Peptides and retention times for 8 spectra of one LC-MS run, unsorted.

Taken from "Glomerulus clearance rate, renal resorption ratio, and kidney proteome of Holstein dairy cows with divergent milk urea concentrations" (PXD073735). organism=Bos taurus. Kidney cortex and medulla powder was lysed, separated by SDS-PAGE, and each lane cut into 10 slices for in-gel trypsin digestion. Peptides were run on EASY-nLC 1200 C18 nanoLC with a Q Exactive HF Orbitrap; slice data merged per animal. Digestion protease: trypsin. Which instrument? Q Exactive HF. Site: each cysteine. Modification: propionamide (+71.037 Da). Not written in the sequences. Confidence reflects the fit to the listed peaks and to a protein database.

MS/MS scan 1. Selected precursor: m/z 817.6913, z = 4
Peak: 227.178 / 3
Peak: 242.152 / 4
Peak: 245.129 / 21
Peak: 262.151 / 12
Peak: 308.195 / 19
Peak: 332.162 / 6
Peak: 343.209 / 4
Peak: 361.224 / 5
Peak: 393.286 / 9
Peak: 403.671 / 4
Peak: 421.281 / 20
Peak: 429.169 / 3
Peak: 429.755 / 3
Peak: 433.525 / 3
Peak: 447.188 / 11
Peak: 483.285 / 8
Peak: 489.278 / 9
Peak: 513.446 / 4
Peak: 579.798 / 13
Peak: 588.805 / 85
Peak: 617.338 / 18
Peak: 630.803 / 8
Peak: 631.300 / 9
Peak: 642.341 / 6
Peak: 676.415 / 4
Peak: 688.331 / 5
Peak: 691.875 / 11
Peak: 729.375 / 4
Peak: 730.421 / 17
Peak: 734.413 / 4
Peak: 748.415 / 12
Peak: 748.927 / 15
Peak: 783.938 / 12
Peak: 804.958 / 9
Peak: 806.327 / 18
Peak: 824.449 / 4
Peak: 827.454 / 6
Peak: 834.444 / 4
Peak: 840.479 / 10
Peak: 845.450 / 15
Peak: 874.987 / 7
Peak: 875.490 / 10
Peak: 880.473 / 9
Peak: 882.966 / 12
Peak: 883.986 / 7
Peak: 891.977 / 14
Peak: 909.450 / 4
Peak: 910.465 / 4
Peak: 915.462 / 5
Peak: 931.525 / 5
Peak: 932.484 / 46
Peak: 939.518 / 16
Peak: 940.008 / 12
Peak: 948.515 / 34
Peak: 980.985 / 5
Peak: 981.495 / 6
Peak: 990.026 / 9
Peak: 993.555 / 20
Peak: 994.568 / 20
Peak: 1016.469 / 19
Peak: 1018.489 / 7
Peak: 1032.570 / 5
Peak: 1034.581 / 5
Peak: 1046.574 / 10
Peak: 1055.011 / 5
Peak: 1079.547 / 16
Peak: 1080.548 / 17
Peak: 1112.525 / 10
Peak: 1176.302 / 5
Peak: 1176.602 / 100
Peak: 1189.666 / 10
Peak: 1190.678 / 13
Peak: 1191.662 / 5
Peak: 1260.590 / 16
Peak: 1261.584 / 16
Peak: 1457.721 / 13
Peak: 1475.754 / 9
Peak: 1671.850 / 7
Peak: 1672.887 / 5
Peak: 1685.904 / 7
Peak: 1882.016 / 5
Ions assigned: 262.151 is y2, 361.224 is y3, 489.278 is y4, 617.338 is y5, 730.421 is y6, 845.450 is y7, 932.484 is y8, 1079.547 is y9, 1176.602 is y10, 588.805 is y10(2+), 308.195 is b3, 421.281 is b4, 1034.581 is b10, 748.415 is b14(2+), 804.958 is b15(2+), 840.479 is b16(2+), 883.986 is b17(2+), 948.515 is b18(2+), 1046.574 is b20(2+), 343.209 is y3-H2O, 915.462 is y8-NH3, 579.798 is y10-H2O(2+), 874.987 is b17-H2O(2+), 875.490 is b17-NH3(2+), 939.518 is b18-H2O(2+), 940.008 is b18-NH3(2+), 393.286 is a4, 242.152 is int LQ, 245.129 is int PF, 332.162 is int PFS, 447.188 is int PFSD, 688.331 is int PFSDLQ, 1080.548 is y9 13C
Likeliest peptide: LPPLPSLTSQPHQVLASEPVPFSDLQQVSR
Assignment confidence: 99%
Competing matches: nothing close
Eluted at 79.9 min

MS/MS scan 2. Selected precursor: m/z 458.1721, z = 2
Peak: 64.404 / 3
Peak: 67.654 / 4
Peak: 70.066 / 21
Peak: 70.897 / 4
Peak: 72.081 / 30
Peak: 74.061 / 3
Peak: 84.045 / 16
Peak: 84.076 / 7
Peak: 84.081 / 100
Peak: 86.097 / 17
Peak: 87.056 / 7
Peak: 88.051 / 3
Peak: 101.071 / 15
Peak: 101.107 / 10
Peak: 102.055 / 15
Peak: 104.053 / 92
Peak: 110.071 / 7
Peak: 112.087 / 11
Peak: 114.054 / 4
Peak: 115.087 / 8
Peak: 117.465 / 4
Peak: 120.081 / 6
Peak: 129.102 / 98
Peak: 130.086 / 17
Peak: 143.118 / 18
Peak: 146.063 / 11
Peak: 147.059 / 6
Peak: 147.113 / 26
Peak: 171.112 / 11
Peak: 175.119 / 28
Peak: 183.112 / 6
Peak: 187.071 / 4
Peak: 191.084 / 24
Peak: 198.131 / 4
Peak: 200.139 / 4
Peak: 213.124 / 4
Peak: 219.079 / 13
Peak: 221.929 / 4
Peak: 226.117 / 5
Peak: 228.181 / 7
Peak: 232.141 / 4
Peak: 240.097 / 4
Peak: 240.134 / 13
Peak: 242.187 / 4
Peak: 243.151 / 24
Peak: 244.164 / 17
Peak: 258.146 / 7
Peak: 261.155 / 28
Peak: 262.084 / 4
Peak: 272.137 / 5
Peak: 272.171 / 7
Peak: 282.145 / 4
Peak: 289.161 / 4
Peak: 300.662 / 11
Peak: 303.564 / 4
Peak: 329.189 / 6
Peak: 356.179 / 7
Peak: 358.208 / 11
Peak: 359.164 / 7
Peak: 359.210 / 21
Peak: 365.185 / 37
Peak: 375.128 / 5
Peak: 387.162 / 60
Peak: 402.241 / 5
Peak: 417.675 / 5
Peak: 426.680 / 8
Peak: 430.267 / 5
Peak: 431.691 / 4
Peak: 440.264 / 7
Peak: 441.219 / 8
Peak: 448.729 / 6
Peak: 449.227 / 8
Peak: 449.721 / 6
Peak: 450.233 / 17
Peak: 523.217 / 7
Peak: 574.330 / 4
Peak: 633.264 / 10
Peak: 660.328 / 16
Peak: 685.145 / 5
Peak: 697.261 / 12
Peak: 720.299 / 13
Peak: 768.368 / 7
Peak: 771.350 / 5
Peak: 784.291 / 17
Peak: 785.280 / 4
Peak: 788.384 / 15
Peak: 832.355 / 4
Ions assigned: 147.113 is y1, 261.155 is y2, 523.217 is y4, 697.261 is y5, 784.291 is y6, 219.079 is b2, 129.102 is y1-H2O, 130.086 is y1-NH3, 633.264 is y5-CH4SO, 720.299 is y6-CH4SO, 191.084 is a2, 84.081 is imm K-NH3, 87.056 is imm N, 101.107 is imm K, 104.053 is imm M
Likeliest peptide: MSCM(+15.99)DNK
Assignment confidence: 99%
Competing matches: nothing close
Eluted at 8.3 min

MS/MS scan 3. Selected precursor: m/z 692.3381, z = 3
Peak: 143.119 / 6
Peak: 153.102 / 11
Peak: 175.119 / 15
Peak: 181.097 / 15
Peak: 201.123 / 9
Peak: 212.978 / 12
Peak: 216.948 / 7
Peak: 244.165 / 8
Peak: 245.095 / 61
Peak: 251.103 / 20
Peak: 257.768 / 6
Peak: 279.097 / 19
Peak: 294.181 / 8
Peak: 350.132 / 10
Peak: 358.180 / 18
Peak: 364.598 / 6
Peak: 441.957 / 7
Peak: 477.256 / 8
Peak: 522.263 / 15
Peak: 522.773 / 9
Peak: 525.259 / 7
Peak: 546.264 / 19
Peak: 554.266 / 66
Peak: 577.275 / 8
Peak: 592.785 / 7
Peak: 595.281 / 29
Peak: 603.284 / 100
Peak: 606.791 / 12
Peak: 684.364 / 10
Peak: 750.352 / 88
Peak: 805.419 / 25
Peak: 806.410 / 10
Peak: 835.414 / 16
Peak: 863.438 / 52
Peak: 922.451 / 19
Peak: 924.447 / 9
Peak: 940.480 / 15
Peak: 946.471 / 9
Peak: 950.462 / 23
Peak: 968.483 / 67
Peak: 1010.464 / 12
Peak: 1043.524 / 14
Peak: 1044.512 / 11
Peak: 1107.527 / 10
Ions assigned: 175.119 is y1, 546.264 is y5, 603.284 is y6, 750.352 is y7, 863.438 is y8, 1010.464 is y9, 1107.527 is y10, 554.266 is y10(2+), 924.447 is y16(2+), 595.281 is b6, 805.419 is b8, 968.483 is b9, 606.791 is b11(2+), 946.471 is y9-CH4SO, 1043.524 is y10-CH4SO, 153.102 is b2-H2O, 577.275 is b6-H2O, 143.119 is a2, 245.095 is int PM(+15.99), 358.180 is int PM(+15.99)L
Likeliest peptide: GLGEHTPLYPM(+15.99)LFGGGQER
Assignment confidence: 99%
Competing matches: nothing close
Eluted at 61.6 min

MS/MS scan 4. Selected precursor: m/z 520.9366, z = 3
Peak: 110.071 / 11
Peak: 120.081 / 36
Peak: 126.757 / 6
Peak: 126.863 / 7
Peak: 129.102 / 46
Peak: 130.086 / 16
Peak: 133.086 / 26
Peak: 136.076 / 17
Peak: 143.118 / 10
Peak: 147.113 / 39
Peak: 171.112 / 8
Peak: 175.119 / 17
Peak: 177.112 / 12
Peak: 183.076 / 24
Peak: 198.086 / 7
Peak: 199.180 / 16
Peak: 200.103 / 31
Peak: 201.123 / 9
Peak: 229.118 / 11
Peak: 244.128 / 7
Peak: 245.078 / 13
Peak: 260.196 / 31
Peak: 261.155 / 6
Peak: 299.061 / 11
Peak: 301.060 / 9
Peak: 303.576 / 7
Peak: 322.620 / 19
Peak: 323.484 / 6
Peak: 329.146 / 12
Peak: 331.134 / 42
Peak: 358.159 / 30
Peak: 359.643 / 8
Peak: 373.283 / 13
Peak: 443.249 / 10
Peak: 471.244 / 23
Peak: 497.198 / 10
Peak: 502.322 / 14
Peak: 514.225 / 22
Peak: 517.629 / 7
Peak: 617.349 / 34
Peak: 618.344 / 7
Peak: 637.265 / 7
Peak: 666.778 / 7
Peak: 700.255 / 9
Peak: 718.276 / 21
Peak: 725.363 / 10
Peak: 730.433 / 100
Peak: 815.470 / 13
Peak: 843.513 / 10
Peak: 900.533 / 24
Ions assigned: 147.113 is y1, 260.196 is y2, 373.283 is y3, 502.322 is y4, 617.349 is y5, 730.433 is y6, 843.513 is y7, 900.533 is y8, 200.103 is b2, 329.146 is b3, 514.225 is b5, 718.276 is b7, 129.102 is y1-H2O, 130.086 is y1-NH3, 183.076 is b2-NH3, 497.198 is b5-NH3, 143.118 is int GL-CO, 171.112 is int GL, 201.123 is int LD-CO, 229.118 is int LD, 245.078 is int DE, 358.159 is int LDE, 471.244 is int LLDE
Likeliest peptide: AQEANM(+15.99)GLLDEILK
Assignment confidence: 99%
Competing matches: nothing close
Eluted at 70.3 min

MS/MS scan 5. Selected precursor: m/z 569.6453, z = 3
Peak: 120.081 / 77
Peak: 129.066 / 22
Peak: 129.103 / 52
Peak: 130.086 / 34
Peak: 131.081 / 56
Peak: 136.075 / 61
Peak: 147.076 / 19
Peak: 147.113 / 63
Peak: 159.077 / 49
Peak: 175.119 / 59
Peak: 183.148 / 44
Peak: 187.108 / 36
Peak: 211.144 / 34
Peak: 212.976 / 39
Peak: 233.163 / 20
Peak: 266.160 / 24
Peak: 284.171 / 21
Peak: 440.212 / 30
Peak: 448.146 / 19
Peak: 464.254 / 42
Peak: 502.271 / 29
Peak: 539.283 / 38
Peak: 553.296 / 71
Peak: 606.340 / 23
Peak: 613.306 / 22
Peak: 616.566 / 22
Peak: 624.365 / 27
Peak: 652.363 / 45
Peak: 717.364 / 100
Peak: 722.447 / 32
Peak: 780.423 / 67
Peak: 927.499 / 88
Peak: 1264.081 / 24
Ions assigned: 147.113 is y1, 284.171 is y2, 502.271 is y4, 717.364 is y6, 927.499 is y8, 464.254 is y8(2+), 211.144 is b2, 553.296 is b5, 652.363 is b6, 780.423 is b7, 129.103 is y1-H2O, 130.086 is y1-NH3, 266.160 is y2-H2O, 613.306 is y5-NH3, 183.148 is a2, 624.365 is a6, 440.212 is int PVQD, 539.283 is int PVQDV, 120.081 is imm F
Likeliest peptide: LPVQDVQPLSQAFHK
Assignment confidence: 99%
Competing matches: nothing close
Eluted at 54.0 min

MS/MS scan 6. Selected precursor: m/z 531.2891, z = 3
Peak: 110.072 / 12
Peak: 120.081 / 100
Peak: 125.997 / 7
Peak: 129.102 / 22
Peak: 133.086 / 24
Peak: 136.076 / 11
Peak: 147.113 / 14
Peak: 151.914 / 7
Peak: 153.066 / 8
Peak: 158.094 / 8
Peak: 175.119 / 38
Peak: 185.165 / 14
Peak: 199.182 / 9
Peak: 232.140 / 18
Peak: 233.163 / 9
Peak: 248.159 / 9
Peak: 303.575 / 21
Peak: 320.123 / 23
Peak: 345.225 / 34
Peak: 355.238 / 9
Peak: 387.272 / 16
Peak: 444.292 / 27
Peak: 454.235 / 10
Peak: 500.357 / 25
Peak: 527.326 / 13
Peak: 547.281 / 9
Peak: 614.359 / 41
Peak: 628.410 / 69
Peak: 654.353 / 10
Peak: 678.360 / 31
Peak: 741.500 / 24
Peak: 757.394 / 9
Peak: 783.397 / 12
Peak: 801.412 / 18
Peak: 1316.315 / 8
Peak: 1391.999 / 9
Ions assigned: 175.119 is y1, 232.140 is y2, 345.225 is y3, 444.292 is y4, 678.360 is y6, 654.353 is b6, 801.412 is b7, 158.094 is y1-NH3, 527.326 is y5-CH4SO, 614.359 is y6-CH4SO, 783.397 is b7-H2O, 120.081 is imm F
Likeliest peptide: VPINETFISM(+15.99)VIGR
Assignment confidence: 99%
Competing matches: nothing close
Eluted at 74.2 min

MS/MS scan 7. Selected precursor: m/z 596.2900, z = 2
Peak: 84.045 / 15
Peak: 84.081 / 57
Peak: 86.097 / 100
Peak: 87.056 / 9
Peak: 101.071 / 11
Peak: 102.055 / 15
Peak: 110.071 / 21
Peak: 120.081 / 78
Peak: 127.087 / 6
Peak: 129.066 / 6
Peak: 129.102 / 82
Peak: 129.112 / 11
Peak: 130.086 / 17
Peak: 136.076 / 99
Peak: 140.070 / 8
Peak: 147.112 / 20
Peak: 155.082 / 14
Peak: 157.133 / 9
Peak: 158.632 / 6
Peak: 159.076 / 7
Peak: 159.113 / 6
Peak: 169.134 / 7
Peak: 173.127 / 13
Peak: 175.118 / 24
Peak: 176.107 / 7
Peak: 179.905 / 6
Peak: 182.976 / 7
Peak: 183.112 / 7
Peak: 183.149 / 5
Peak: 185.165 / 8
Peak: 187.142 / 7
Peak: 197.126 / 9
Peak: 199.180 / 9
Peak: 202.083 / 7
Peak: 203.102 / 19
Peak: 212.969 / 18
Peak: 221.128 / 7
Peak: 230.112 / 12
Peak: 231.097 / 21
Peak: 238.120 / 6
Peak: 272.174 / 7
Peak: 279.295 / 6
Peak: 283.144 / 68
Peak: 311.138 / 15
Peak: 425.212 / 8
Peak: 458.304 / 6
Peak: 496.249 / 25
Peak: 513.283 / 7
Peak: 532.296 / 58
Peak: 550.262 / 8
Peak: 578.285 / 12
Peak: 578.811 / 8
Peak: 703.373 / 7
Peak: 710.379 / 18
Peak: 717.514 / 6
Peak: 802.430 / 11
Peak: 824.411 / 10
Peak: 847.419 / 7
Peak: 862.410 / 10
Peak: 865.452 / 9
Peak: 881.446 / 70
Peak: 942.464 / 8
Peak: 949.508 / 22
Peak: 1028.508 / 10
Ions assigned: 175.118 is y1, 425.212 is y3, 496.249 is y4, 710.379 is y6, 881.446 is y8, 1028.508 is y9, 311.138 is b2, 283.144 is a2, 159.076 is int AS, 86.097 is imm L/I, 87.056 is imm N, 120.081 is imm F, 129.112 is imm R, 136.076 is imm Y
Likeliest peptide: YFGNLTASYR
Assignment confidence: 90%
Competing matches: nothing close
Eluted at 45.3 min

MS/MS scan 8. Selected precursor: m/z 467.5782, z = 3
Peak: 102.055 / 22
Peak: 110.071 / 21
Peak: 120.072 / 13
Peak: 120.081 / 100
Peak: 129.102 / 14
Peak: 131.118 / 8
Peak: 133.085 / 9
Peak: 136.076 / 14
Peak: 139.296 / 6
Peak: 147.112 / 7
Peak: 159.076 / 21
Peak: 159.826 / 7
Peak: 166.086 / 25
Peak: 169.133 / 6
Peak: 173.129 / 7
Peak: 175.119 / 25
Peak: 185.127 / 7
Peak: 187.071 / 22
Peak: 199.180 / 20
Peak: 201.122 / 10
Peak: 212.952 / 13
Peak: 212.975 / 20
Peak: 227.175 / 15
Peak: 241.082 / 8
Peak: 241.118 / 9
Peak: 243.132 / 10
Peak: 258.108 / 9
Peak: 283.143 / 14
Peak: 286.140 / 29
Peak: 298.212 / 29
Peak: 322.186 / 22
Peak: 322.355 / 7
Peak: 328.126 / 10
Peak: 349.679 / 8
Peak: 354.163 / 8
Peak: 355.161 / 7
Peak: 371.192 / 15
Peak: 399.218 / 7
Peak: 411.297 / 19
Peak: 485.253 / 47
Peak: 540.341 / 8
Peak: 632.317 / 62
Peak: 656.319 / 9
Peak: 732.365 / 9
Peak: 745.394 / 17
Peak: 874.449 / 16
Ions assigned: 175.119 is y1, 322.186 is y2, 485.253 is y3, 243.132 is y3(2+), 632.317 is y4, 745.394 is y5, 874.449 is y6, 187.071 is b2, 286.140 is b3, 399.218 is b4, 656.319 is b6, 159.076 is a2, 258.108 is int QE, 371.192 is int LQE, 102.055 is imm E, 120.081 is imm F, 136.076 is imm Y
Likeliest peptide: DAVLQELFYFR
Assignment confidence: 99%
Competing matches: nothing close
Eluted at 82.3 min